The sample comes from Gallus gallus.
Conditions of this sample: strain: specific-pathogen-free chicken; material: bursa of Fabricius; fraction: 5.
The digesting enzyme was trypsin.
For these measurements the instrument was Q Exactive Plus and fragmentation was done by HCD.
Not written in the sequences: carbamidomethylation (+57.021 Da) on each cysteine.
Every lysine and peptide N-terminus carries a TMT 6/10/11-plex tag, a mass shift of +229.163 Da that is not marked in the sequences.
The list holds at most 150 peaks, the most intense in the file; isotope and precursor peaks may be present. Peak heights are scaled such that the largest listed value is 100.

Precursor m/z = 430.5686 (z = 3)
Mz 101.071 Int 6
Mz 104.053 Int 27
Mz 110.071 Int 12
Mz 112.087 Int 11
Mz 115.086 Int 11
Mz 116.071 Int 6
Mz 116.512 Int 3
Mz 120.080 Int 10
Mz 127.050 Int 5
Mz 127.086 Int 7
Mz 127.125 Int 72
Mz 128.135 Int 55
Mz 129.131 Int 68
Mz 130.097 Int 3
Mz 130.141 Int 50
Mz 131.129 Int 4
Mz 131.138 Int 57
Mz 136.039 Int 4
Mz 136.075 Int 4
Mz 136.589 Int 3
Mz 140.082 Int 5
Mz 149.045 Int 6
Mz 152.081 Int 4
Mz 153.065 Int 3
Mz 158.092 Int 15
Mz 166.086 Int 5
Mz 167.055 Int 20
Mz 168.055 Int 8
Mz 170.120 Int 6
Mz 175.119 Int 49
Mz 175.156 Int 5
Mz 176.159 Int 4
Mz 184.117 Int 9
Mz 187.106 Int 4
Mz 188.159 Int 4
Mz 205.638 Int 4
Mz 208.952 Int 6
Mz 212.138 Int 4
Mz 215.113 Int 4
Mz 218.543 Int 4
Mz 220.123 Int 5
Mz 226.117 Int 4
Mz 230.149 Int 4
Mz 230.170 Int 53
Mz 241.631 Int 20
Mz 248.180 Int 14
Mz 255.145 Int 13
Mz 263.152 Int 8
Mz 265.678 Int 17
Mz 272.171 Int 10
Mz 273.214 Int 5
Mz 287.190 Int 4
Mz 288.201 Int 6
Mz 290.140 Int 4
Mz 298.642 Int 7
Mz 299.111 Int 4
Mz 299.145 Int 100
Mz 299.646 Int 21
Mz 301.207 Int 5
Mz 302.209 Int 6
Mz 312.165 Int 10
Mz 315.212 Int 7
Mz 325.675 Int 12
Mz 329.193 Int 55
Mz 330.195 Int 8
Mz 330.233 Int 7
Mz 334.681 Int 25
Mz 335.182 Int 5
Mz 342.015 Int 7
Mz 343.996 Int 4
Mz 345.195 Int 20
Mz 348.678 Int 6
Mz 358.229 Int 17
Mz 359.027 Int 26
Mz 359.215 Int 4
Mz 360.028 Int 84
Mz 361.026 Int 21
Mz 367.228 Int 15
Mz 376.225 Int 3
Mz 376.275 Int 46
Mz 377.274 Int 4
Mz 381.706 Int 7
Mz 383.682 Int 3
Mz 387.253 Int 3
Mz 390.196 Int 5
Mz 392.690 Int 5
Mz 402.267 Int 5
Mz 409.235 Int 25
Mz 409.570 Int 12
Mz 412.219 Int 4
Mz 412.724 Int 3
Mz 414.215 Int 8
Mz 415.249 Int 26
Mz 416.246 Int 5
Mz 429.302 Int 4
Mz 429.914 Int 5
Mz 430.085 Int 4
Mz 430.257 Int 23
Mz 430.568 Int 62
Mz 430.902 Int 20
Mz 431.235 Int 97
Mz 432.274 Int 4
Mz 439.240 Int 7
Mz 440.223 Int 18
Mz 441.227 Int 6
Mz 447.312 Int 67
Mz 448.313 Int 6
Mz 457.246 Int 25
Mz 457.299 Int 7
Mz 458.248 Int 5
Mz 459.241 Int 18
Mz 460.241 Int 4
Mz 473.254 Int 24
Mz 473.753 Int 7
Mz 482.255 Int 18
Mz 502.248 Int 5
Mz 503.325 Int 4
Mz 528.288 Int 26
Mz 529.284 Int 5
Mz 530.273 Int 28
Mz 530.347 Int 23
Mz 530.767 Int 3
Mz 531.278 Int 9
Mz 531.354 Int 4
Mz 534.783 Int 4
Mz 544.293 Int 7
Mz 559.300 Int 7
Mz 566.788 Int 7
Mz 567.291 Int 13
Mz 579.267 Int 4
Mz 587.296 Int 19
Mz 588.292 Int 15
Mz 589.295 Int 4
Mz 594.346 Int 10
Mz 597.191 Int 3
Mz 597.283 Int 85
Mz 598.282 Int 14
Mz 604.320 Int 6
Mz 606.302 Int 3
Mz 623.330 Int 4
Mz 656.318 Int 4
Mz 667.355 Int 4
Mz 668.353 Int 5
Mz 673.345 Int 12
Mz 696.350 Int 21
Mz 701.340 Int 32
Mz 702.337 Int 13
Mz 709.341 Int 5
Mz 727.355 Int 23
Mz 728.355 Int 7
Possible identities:
1. HDDVM(ox)AK (99%)
Calculated monoisotopic mass: 1288.6851 Da
Precursor mass error: -0.9 ppm
Intensity explained: 44%
Backbone bonds with an ion: 6 of 6
From protein: 26S proteasome non-ATPase regulatory subunit 1 (PSMD1, Q5F418)
Species: Gallus gallus
Measured neutral mass: 1288.684 Da
Stretches of unproven order: none
Fragment assignments:
M immonium 104.053
H immonium 110.071
reporter 127.125
reporter 128.135
reporter 129.131
reporter 130.141
reporter 131.138
b1++ 184.117
intact tag 230.170
b2++ 241.631
b3-H2O++ 290.140
b3++ 299.145
b3++ isotope 299.646
b4++ 348.678
b1 367.228
y1 376.275
precursor-CH4SO+++ 409.235
precursor-CH4SO+++ isotope 409.570
y2-H2O 429.302
precursor+++ 430.568
precursor+++ isotope 430.902
y2 447.312
y2 isotope 448.313
b2 482.255
y3-CH4SO 530.347
y3-CH4SO isotope 531.354
b3-H2O 579.267
y3 594.346
b3 597.283
b3 isotope 598.282
a4 668.353
b4 696.350